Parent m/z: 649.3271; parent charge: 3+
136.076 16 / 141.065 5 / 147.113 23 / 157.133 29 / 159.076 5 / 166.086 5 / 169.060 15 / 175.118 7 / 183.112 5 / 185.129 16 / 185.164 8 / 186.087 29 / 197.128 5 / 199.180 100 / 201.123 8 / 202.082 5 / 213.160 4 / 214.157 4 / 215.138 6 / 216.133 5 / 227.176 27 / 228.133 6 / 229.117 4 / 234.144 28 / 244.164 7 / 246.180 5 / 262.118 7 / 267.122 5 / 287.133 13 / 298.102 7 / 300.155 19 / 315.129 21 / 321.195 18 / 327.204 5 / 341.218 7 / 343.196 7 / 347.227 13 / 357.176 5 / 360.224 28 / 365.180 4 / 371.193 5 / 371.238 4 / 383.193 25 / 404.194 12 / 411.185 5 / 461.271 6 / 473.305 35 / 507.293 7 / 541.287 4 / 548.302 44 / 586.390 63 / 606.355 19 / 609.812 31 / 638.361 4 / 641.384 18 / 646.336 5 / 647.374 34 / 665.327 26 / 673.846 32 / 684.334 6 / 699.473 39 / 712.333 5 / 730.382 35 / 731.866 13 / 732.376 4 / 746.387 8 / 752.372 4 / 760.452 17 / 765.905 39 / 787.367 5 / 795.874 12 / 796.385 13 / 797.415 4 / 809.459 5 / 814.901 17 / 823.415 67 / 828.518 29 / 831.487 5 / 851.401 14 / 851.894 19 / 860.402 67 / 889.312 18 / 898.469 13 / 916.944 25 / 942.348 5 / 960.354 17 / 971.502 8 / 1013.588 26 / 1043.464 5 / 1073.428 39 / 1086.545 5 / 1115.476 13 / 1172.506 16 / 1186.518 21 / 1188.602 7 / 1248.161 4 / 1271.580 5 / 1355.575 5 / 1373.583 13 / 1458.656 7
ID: LIEEERDDDALVSNLSK
How sure: 99%
Mods: none
Calculated mass: 1944.9640 Da
Bonds covered: 11 of 16
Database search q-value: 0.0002
From protein: ADP-ribosylation factor-binding protein GGA1 (GGA1, Q06336)
Protein positions: 284-300
Species: Saccharomyces cerevisiae
Precursor neutral mass: 1944.959 Da
Stretches of unproven order: E4-D9
What each peak is: [(147.113, "y1"), (199.180, "a2"), (216.133, "y2-H2O"), (227.176, "b2"), (234.144, "y2"), (300.155, "int. DAL"), (347.227, "y3"), (461.271, "y4"), (548.302, "y5"), (647.374, "y6"), (760.452, "y7"), (787.367, "y14-NH3 2+"), (795.874, "y14 2+"), (831.487, "y8"), (851.401, "y15-H2O 2+"), (851.894, "y15-NH3 2+"), (860.402, "y15 2+"), (916.944, "y16 2+"), (1115.476, "b9"), (1186.518, "b10")]

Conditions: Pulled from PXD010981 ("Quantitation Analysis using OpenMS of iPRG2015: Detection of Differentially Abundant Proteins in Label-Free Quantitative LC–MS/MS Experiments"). Organism(s): Saccharomyces cerevisiae. Recorded for this sample: strain: S288c (ATCC 204508); material: tryptic digest of whole cells with spiked-in protein digests; spike-in mixture: sample 1. Proteolysis: trypsin. Instrument and fragmentation method: Q Exactive, HCD.